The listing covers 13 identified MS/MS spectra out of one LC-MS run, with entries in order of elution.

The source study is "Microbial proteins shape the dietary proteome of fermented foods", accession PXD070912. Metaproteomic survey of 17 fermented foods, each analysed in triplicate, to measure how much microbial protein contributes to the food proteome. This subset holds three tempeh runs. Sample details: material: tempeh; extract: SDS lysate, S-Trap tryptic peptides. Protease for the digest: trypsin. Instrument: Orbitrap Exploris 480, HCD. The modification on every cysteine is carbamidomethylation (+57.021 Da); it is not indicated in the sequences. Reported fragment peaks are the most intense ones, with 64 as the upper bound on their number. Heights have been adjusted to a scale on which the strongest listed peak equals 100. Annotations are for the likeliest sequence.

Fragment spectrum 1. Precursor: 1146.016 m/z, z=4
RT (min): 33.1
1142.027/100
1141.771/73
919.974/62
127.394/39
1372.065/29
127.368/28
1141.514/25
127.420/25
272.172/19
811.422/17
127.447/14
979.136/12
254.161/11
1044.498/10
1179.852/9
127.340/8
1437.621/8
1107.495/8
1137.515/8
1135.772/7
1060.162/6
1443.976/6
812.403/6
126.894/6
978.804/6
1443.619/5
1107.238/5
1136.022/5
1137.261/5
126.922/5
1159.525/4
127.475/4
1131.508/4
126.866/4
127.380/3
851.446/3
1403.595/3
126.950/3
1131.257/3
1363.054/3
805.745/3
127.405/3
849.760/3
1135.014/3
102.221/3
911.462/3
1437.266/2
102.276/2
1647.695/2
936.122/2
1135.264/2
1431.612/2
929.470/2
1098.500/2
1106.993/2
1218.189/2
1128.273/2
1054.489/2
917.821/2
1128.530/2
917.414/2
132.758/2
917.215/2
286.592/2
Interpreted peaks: y2 (272.172), y14^2+ (851.446), y15^2+ (919.974), y20^3+ (811.422), y21^3+ (849.760), y24^3+ (978.804), y26^3+ (1060.162), y27^3+ (1098.500), y28^3+ (1141.514), y29^3+ (1179.852), y30^3+ (1218.189), y37^4+ (1106.993), b2 (254.161), b8 (929.470), b9 (1044.498), b10 (1159.525), b12 (1403.595), b23^2+ (1372.065), b8-18 (911.462), b23-18^2+ (1363.054), precursor-17^4+ (1141.771), y24^3+ iso1 (979.136), y37^4+ iso1 (1107.238), y37^4+ iso2 (1107.495), precursor-17^4+ iso1 (1142.027)
Candidate sequences:
* RPSHGKHEDDEDEDEEEDQPRPDHPPQRPSRPEQQEPR - good, 90%
PTMs: none
Monoisotopic mass: 4580.0322 Da
Matched intensity: 64%
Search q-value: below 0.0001
Order taken from the database: S3-E8, E13-D14, Q19-D23, P25-E36, P37-R38

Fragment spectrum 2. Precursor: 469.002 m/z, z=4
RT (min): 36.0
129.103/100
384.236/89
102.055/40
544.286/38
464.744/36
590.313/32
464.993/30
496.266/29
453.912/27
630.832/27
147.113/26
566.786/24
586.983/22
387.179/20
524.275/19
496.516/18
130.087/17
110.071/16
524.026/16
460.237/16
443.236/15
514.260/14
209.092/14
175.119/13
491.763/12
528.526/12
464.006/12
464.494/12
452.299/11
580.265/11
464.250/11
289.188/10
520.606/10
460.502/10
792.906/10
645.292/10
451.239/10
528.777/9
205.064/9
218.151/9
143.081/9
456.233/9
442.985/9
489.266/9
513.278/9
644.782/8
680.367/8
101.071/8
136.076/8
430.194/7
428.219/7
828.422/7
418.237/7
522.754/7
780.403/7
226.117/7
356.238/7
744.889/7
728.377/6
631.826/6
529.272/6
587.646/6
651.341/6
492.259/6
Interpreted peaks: y1 (147.113), y2 (218.151), y3 (289.188), y5 (489.266), y6 (590.313), y11^2+ (566.786), y12^2+ (630.832), y13^2+ (680.367), y13^3+ (453.912), y14^2+ (744.889), y15^2+ (780.403), y15^3+ (520.606), y16^3+ (544.286), y17^3+ (586.983), b5 (514.260), b14^2+ (728.377), b15^2+ (792.906), b16^2+ (828.422), y1-18 (129.103), y1-17 (130.087), b2-17 (226.117), precursor-18^4+ (464.494), precursor-17^4+ (464.744), imm(E) (102.055), precursor-17^4+ iso1 (464.993)
Candidate sequences:
* NKAAEVKDRAAETAEAAK - firm, 99%
PTMs: none
Monoisotopic mass: 1871.9701 Da
Matched intensity: 51%
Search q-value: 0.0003
Order taken from the database: D8-E12

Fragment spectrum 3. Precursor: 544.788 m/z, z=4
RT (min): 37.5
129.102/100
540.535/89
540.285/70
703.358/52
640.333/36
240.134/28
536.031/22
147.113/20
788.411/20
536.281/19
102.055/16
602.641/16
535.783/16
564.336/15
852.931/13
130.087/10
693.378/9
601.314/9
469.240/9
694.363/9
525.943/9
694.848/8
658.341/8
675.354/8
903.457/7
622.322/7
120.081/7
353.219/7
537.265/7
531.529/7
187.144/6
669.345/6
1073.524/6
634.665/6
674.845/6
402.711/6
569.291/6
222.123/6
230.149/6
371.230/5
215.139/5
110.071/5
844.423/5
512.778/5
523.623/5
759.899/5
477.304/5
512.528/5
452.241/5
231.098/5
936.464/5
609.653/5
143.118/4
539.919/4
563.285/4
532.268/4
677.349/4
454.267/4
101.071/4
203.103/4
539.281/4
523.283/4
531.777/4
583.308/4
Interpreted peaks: y1 (147.113), y4 (477.304), y5 (564.336), y6 (693.378), y8 (936.464), y9 (1073.524), y9^2+ (537.265), y11^2+ (674.845), y12^2+ (703.358), y12^3+ (469.240), y13^2+ (759.899), y14^2+ (788.411), y14^3+ (525.943), y15^2+ (852.931), y16^2+ (903.457), y16^3+ (602.641), y17^3+ (640.333), y18^4+ (512.528), b3 (371.230), b5 (601.314), b6 (658.341), b18^3+ (677.349), y1-18 (129.102), y1-17 (130.087), y7-17^2+ (402.711), y12-17^2+ (694.848), y15-17^2+ (844.423), b2-18 (240.134), b3-18 (353.219), b4-18 (454.267), b5-18 (583.308), b12-18^2+ (669.345), a1 (102.055), a2 (230.149), precursor-18^4+ (540.285), precursor-17^4+ (540.535), int. LT-28 (187.144), int. TT (203.103), int. LT (215.139), int. TE (231.098), imm(Q) (101.071), imm(H) (110.071), imm(F) (120.081), y18^4+ iso1 (512.778)
Candidate sequences:
* EKLTEGLGFKHDQESTTKK - firm, 99%
PTMs: none
Monoisotopic mass: 2175.1172 Da
Matched intensity: 82%
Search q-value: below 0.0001
Order taken from the database: F9-K10, D12-Q13, T16-K18

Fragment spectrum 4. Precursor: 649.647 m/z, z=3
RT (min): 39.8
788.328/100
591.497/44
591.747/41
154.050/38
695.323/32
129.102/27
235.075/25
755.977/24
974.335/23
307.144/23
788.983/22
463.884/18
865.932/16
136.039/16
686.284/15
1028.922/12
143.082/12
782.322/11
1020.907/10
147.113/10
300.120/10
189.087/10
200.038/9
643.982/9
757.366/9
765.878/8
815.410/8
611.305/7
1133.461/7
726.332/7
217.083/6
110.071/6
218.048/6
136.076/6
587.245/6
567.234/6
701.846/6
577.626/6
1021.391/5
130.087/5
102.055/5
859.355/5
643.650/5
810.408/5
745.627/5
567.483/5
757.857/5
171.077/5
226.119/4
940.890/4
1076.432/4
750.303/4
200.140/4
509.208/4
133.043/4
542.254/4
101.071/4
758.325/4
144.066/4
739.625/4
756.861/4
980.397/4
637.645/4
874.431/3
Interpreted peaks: y1 (147.113), y5 (611.305), y6 (726.332), y12^2+ (701.846), y13^2+ (765.878), y14^2+ (815.410), y15^2+ (865.932), y15^3+ (577.626), b2 (217.083), y1-18 (129.102), y1-17 (130.087), y13-17^2+ (757.366), b3-18 (300.120), a2 (189.087), precursor-18^3+ (643.650), imm(Q) (101.071), imm(E) (102.055), imm(Y) (136.076), precursor-18^3+ iso1 (643.982)
Candidate sequences:
* DTTVQKAGEYKDYTAEK - good, 90%
PTMs: none
Monoisotopic mass: 1945.9269 Da
Matched intensity: 21%
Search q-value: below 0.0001
Order taken from the database: D1-T2, K6-K11, Y13-E16

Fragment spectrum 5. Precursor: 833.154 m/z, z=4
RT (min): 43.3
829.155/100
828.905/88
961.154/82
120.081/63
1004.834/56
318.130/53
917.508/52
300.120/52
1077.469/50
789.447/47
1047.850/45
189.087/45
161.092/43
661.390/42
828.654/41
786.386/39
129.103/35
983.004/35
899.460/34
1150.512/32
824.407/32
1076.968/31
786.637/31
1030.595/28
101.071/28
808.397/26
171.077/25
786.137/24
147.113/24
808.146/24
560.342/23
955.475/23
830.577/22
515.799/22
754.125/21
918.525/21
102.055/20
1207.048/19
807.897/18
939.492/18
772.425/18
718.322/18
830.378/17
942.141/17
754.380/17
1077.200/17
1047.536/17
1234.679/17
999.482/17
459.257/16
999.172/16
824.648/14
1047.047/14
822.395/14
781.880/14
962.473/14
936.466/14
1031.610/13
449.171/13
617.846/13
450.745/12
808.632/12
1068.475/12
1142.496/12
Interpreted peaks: y1 (147.113), y5 (560.342), y6 (661.390), y7 (789.447), y8 (917.508), y8^2+ (459.257), y9 (1030.595), y9^2+ (515.799), y11 (1234.679), y11^2+ (617.846), y17^2+ (939.492), y18^2+ (983.004), y19^2+ (1047.047), y25^3+ (899.460), y26^3+ (942.141), y27^3+ (961.154), y28^3+ (1004.834), y29^3+ (1047.850), y29^4+ (786.137), y30^4+ (807.897), b2 (189.087), b3 (318.130), b4 (449.171), b21^2+ (1076.968), b21^3+ (718.322), b22^2+ (1150.512), b23^2+ (1207.048), y1-18 (129.103), y7-17 (772.425), y8-17^2+ (450.745), b2-18 (171.077), b3-18 (300.120), b21-17^2+ (1068.475), a2 (161.092), precursor-18^4+ (828.654), precursor-17^4+ (828.905), imm(Q) (101.071), imm(E) (102.055), imm(F) (120.081), y29^4+ iso1 (786.386), y29^4+ iso2 (786.637), y30^4+ iso1 (808.146), y30^4+ iso2 (808.397), precursor-17^4+ iso1 (829.155), b21^2+ iso1 (1077.469)
Candidate sequences:
* TSEMGQSTKESAQSGKDNTQGFLQQTGEKVK - firm, 99%
PTMs: none
Monoisotopic mass: 3328.5841 Da
Matched intensity: 83%
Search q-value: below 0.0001
Order taken from the database: S7-A12, G15-Q20, G27-V30

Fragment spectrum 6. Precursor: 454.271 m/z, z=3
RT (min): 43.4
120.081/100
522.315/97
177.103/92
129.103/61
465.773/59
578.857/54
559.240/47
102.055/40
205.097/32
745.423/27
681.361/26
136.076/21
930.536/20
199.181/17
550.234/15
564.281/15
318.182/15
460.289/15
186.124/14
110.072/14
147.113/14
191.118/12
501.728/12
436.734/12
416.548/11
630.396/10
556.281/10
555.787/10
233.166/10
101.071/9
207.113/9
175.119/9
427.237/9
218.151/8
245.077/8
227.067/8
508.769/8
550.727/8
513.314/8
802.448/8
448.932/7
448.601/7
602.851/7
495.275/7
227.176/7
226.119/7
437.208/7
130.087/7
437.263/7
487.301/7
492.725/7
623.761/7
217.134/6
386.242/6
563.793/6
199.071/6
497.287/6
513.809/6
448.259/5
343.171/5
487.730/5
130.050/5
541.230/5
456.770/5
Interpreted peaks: y1 (147.113), y2 (218.151), y4 (460.289), y6 (630.396), y7 (745.423), y8^2+ (437.263), y9 (930.536), y9^2+ (465.773), y10^2+ (522.315), y11^2+ (578.857), y11^3+ (386.242), b2 (205.097), b3 (318.182), b8 (802.448), y1-18 (129.103), y1-17 (130.087), y9-18^2+ (456.770), y10-18^2+ (513.314), a2 (177.103), int. GK (186.124), int. IL-28 (199.181), int. IL (227.176), imm(F) (120.081)
Candidate sequences:
* GFILGKDAVNKAK - firm, 99%
PTMs: none
Monoisotopic mass: 1359.7874 Da
Matched intensity: 61%
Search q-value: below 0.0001
Order taken from the database: G1-F2, N10-K11

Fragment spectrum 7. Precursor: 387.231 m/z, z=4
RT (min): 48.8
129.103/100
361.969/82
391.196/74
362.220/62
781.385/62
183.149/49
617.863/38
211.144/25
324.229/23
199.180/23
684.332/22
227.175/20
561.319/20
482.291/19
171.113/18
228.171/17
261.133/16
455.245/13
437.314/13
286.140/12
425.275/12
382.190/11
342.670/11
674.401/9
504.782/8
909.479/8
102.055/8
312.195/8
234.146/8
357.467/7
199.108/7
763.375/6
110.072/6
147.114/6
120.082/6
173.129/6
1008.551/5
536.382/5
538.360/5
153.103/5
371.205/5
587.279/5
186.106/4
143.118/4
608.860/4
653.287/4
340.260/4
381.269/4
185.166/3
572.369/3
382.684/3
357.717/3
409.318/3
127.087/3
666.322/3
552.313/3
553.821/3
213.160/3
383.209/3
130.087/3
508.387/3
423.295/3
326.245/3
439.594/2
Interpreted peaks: y1 (147.114), y2 (234.146), y3 (371.205), y3^2+ (186.106), y5 (587.279), y6 (684.332), y6^2+ (342.670), y7 (781.385), y7^2+ (391.196), y7^3+ (261.133), y8 (909.479), y8^2+ (455.245), y9 (1008.551), y9^2+ (504.782), y10^2+ (561.319), y11^2+ (617.863), y12^2+ (674.401), y13^3+ (482.291), y13^4+ (361.969), b2 (199.108), b3 (312.195), b4 (425.275), b5 (538.360), y1-18 (129.103), y1-17 (130.087), y6-18 (666.322), y7-18 (763.375), y7-18^2+ (382.190), y7-17^2+ (382.684), y10-18^2+ (552.313), y11-18^2+ (608.860), a2 (171.113), int. PI-28 (183.149), int. IV-28 (185.166), int. IL-28 (199.180), int. PI (211.144), int. IV (213.160), int. IL (227.175), int. VK (228.171), int. PIL (324.229), int. LIV (326.245), int. ILI (340.260), int. PILI (437.314), int. PILIV (536.382), imm(E) (102.055), imm(H) (110.072), y13^4+ iso1 (362.220)
Candidate sequences:
* TPILIVKPPSEHSK - firm, 99%
PTMs: none
Monoisotopic mass: 1544.8926 Da
Matched intensity: 92%
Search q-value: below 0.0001
Order taken from the database: S10-E11

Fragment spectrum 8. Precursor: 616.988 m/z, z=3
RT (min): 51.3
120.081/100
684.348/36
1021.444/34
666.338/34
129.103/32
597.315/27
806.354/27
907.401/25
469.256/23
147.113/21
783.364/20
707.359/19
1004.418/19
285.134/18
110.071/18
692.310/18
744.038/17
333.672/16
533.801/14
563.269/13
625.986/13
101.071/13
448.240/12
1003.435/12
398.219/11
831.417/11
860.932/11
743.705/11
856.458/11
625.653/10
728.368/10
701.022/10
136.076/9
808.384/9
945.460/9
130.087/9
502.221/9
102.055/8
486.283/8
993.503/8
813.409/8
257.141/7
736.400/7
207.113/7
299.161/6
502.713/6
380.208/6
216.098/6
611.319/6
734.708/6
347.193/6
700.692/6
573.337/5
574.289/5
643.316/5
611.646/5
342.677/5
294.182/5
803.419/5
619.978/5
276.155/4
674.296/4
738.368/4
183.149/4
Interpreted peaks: y1 (147.113), y2 (294.182), y6 (728.368), y7 (856.458), y9^2+ (533.801), y15^2+ (860.932), y15^3+ (574.289), b7 (783.364), b9 (993.503), y1-18 (129.103), y1-17 (130.087), precursor-17^3+ (611.319), imm(Q) (101.071), imm(E) (102.055), imm(F) (120.081), imm(Y) (136.076)
Candidate sequences:
* KPQGEQDPIKYGDVFK - good, 90%
PTMs: none
Monoisotopic mass: 1847.9418 Da
Matched intensity: 32%
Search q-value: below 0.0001
Order taken from the database: P2-D7, P8-I9, Y11-V14
Another precursor seems to contribute: HFLAQSFNTNEDTAEK (3+), giving y2 (276.155), b2 (285.134), y3 (347.193), b3 (398.219), y4 (448.240), b4 (469.256), y5 (563.269), b5 (597.315), b6 (684.348), y6 (692.310), y7 (806.354), b7 (831.417), y8 (907.401), b8 (945.460), y9 (1021.444)

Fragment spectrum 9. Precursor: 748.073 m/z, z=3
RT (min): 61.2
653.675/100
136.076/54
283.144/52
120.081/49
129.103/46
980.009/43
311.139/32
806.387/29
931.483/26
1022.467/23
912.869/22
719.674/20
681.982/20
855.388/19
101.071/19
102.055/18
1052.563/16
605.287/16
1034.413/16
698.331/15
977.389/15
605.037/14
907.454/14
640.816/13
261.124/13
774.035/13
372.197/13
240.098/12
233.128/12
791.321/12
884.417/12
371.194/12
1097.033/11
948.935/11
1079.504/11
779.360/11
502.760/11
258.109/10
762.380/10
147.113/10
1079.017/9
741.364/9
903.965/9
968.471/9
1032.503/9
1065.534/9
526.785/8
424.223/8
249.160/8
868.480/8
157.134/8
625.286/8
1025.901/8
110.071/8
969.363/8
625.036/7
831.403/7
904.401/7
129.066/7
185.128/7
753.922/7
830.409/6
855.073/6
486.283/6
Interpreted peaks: y1 (147.113), y8 (868.480), y10 (1052.563), y10^2+ (526.785), y18^2+ (931.483), y19^2+ (980.009), y19^3+ (653.675), y1-18 (129.103), imm(E) (102.055)
Candidate sequences:
* LGLPPEEPSAAKPSPAPVVEEK - good, 90%
PTMs: none
Monoisotopic mass: 2241.1893 Da
Matched intensity: 26%
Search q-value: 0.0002
Order taken from the database: L1-L3, P5-K12, P13-S14, P15-E21

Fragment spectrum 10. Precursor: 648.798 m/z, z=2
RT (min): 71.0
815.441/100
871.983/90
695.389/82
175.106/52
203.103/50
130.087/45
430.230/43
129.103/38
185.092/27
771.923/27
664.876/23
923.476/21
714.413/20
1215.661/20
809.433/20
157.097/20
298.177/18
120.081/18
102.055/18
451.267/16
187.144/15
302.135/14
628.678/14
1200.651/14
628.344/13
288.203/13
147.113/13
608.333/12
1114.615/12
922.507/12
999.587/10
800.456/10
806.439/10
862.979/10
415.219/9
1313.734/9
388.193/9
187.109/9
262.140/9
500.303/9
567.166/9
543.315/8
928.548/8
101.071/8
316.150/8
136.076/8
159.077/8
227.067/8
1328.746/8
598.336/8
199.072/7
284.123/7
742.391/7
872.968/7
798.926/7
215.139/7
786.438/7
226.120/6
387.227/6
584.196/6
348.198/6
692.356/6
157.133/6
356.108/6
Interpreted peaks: y2 (288.203), y3 (451.267), y4 (598.336), y5 (695.389), y5^2+ (348.198), y6 (809.433), y7 (923.476), b2-18 (227.067), b3-18 (356.108), b5-18 (584.196), a1 (102.055), imm(F) (120.081), imm(Y) (136.076)
Candidate sequences:
* EDENNPFYLR - firm, 99%
PTMs: none
Monoisotopic mass: 1295.5782 Da
Matched intensity: 20%
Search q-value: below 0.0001
Order taken from the database: E1-E3, L9-R10
Another precursor seems to contribute: TTLSDVLTDAKEKLPADK (3+), giving y1 (147.113), b2 (203.103), y2 (262.140), y4 (430.230), y5 (543.315), y7 (800.456), y8 (928.548), y9 (999.587), y10 (1114.615), y11 (1215.661), y12 (1328.746)

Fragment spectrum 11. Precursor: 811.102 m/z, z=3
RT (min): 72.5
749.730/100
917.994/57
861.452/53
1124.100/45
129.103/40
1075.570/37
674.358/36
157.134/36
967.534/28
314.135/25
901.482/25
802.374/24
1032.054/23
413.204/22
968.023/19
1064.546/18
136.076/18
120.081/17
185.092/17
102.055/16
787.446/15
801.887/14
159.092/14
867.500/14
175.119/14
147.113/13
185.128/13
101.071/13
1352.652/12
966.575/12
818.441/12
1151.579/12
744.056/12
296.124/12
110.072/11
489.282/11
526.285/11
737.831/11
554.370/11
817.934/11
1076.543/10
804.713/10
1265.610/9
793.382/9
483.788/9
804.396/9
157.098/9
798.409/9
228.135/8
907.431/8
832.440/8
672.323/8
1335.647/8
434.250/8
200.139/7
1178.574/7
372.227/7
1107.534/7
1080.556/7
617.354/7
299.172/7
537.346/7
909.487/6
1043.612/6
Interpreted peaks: y1 (147.113), y9 (1043.612), y14^2+ (817.934), y15^2+ (861.452), y16^2+ (917.994), y17^2+ (967.534), y18^2+ (1032.054), y19^2+ (1075.570), y20^2+ (1124.100), y20^3+ (749.730), b2 (185.128), y1-18 (129.103), y16-17^2+ (909.487), a2 (157.134), int. PSE-18 (296.124), int. LGQ (299.172), int. PSE (314.135), int. PSEV (413.204), imm(Q) (101.071), imm(E) (102.055), imm(Y) (136.076), y14^2+ iso1 (818.441)
Candidate sequences:
* AIPSEVLSNSYNLGQSQVRQLK - good, 90%
PTMs: none
Monoisotopic mass: 2430.2867 Da
Matched intensity: 54%
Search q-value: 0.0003
Order taken from the database: A1-I2, N9-L13, G14-L21

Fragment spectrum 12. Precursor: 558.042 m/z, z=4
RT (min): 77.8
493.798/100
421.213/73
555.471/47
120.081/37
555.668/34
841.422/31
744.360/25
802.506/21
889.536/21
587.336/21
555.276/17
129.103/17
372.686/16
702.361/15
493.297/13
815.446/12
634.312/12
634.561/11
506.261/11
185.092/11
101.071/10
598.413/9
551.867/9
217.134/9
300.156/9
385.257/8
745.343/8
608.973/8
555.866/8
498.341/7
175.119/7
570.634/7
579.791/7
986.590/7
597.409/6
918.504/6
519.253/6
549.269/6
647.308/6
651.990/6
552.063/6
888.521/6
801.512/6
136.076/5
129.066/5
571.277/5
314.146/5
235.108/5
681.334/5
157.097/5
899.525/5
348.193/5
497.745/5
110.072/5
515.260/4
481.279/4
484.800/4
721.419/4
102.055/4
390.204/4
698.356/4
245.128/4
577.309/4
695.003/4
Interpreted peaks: y1 (175.119), y3 (390.204), y4 (519.253), y5 (647.308), y6 (744.360), y6^2+ (372.686), y7 (841.422), y7^2+ (421.213), b6 (698.356), b9^2+ (515.260), b6-17 (681.334), b9-18^2+ (506.261), b10-18^2+ (579.791), a1 (101.071), int. SFL (348.193), imm(E) (102.055), imm(F) (120.081)
Candidate sequences:
* QVKNNNPFSFLVPPQESQR - good, 90%
PTMs: none
Monoisotopic mass: 2228.1338 Da
Matched intensity: 32%
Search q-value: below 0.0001
Order taken from the database: Q1-N6, P7-S9, F10-V12, S17-Q18

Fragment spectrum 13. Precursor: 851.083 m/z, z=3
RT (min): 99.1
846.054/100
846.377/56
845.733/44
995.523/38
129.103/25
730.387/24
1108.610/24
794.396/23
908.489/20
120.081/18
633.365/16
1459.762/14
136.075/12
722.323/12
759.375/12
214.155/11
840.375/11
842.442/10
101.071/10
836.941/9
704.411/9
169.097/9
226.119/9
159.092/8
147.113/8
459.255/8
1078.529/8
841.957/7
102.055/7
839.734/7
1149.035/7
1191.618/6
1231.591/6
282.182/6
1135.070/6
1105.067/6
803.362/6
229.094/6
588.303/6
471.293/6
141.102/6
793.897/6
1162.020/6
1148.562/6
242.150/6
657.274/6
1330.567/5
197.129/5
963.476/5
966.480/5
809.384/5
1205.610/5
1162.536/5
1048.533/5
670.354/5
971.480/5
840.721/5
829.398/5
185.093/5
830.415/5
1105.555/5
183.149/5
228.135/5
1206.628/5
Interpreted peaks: y1 (147.113), y5 (633.365), y6 (704.411), y8 (908.489), y9 (995.523), y10 (1108.610), b12 (1330.567), b13^2+ (722.323), y1-18 (129.103), b2-17 (169.097), b12-17^2+ (657.274), imm(Q) (101.071), imm(E) (102.055), imm(F) (120.081)
Candidate sequences:
* GKQQEEENEGSNILSGFAPEFLK - good, 90%
PTMs: none
Monoisotopic mass: 2550.2238 Da
Matched intensity: 27%
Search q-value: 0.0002
Order taken from the database: G1-N12, G16-F17, P19-L22